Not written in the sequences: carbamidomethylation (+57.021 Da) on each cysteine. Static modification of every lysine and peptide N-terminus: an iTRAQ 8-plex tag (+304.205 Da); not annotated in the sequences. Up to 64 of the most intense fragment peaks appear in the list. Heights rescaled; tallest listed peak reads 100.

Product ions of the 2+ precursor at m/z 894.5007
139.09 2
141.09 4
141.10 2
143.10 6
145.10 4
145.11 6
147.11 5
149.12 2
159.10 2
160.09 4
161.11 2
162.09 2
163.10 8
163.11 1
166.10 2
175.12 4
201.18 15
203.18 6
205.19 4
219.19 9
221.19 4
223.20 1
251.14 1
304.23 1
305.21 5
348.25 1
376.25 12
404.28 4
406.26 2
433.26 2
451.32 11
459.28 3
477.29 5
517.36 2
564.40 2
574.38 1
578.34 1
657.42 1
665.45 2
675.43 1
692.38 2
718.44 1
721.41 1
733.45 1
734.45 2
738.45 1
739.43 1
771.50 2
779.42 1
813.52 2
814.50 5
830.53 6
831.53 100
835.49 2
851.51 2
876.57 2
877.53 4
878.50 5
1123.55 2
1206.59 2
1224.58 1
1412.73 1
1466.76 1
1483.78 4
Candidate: ATTNSNTETLK
Match confidence: 99%
Modified residues: only the fixed ones
Elemental formula: C61[13C]14H130N20[15N]2O27
Monoisotopic mass: 1786.9886 Da
Precursor mass error: -1.0 ppm
Share of listed intensity explained: 20%
Backbone bonds with an ion: 8 of 10
Protein: Extracellular solute-binding protein (MAE_25130, B0JHI3)
Position in protein: 34-44
Neutral mass: 1786.987 Da
Explained peaks: 451.32: y1; 564.40: y2; 665.45: y3; 1412.73: y10; 376.25: b1; 477.29: b2; 578.34: b3; 692.38: b4; 779.42: b5; 1123.55: b8; 1224.58: b9; 877.53: y5-H2O; 878.50: y5-NH3; 459.28: b2-H2O; 1206.59: b9-H2O; 348.25: a1; 305.21: cleaved tag

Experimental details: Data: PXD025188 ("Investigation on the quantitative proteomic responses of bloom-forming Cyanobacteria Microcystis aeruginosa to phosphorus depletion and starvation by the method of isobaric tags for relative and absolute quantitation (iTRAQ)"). This sample is of Microcystis aeruginosa origin. The study asks how phosphorus limitation changes the proteome of the bloom-forming cyanobacterium Microcystis aeruginosa FACHB-905 and its microcystin production. Cultures were grown for 7 days at 5.4, 0.054 or 0 mg/L phosphorus, and biological replicates were combined in one 8-plex iTRAQ experiment. The runs are the 15 SCX fractions of that single labelled mixture. Sample details: strain: FACHB-905; material: cells; medium: BG-11 with varied phosphorus; time: 7 days; mixed conditions: phosphorus 5.4 mg/L (2 replicates), 0.054 mg/L (3 replicates), 0 mg/L (3 replicates); fraction: SCX fraction 7. Digested with trypsin. Mass spectrometer Q Exactive HF, fragmentation HCD.